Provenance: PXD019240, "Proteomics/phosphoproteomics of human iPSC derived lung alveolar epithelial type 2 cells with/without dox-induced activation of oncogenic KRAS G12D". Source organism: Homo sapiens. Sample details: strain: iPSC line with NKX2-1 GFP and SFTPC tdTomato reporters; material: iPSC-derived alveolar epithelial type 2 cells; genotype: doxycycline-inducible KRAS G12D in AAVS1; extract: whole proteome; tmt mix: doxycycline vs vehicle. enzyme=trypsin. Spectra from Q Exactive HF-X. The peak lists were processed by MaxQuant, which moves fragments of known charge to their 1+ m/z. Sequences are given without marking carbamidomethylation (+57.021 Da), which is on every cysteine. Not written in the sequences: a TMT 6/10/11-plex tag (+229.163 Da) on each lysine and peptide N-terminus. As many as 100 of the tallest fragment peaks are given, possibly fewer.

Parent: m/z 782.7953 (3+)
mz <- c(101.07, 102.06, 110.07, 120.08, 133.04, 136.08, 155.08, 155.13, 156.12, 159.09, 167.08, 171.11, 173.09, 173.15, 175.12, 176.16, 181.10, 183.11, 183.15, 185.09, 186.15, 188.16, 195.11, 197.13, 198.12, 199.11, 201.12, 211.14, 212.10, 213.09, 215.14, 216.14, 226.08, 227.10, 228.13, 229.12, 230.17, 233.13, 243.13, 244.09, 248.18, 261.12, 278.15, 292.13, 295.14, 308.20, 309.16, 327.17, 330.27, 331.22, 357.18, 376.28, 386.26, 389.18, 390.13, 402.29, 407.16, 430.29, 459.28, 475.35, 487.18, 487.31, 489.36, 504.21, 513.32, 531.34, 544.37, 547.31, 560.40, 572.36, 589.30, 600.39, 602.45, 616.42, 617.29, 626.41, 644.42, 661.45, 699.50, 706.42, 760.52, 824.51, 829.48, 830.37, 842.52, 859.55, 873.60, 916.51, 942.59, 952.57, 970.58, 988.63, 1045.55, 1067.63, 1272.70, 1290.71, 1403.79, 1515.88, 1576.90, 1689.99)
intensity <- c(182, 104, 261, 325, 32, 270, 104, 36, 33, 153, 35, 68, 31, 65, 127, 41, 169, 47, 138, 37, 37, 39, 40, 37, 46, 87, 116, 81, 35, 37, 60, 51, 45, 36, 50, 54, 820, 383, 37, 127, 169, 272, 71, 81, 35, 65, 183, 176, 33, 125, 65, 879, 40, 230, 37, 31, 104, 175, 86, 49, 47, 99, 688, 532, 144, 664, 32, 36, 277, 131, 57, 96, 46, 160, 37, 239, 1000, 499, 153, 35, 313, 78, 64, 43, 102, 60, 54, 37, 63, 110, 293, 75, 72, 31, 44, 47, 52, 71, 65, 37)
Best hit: TVTIPTQPYQDIVTALK 99%
Elemental formula: C102[13C]8H182N22[15N]2O31
Error: +1.2 ppm
Intensity explained: 74%
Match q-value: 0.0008
Protein's organism: Homo sapiens
Neutral mass: 2345.364 Da
Fragment assignments:
376.28: y1
489.36: y2
560.40: y3
661.45: y4
760.52: y5
873.60: y6
988.63: y7
331.22: b1
430.29: b2
531.34: b3
644.42: b4
842.52: b6
970.58: b7
1067.63: b8
513.32: b3-H2O
626.41: b4-H2O
824.51: b6-H2O
952.57: b7-H2O
402.29: a2
616.42: a4
942.59: a7
155.08: internal TA-H2O
171.11: internal PT-CO
173.09: internal TA
181.10: internal PT-H2O
183.11: internal VT-H2O
183.15: internal IP-CO
197.13: internal TI-H2O
199.11: internal PT
201.12: internal VT
211.14: internal IP
215.14: internal TI
229.12: internal DI
233.13: internal PY-CO
244.09: internal QD
261.12: internal PY
292.13: internal YQ
309.16: internal PTQ-H2O
327.17: internal PTQ
357.18: internal QDI
389.18: internal QPY
407.16: internal YQD
504.21: internal PYQD
617.29: internal PYQDI
101.07: immonium Q
136.08: immonium Y
230.17: whole tag